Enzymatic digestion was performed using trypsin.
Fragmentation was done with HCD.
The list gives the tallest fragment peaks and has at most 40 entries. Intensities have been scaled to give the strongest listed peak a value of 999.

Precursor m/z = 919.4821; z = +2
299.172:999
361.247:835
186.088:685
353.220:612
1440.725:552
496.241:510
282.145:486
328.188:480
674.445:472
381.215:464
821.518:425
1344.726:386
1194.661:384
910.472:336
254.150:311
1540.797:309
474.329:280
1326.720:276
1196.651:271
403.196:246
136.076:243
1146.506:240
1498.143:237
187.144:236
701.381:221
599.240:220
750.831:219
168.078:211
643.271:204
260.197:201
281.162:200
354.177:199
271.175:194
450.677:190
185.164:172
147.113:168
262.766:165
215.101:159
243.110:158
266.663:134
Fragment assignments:
- 147.113: y1 +K
- 260.197: y2 +L
- 361.247: y3 +T
- 474.329: y4 +L
- 674.445: y6 +SL
- 821.518: y7 +F
- 1194.661: y10 +NQM
- 1440.725: y12 +DM
- 186.088: b2 +QG
- 299.172: b3 +L
- 168.078: b2-H2O
- 281.162: b3-H2O
- 282.145: b3-NH3
- 381.215: b4-NH3
- 496.241: b5-NH3
- 1146.506: b10-H2O
- 271.175: a3
- 910.472: prec-H2O++
- 215.101: int VD
- 243.110: int NQ
- 328.188: int LVD
Sequence: QGLVDMNQMFSLLTLK
Conf.: 0.99
Calculated monoisotopic mass: 1836.9478 Da; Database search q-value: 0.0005; Observed mass: 1836.950 Da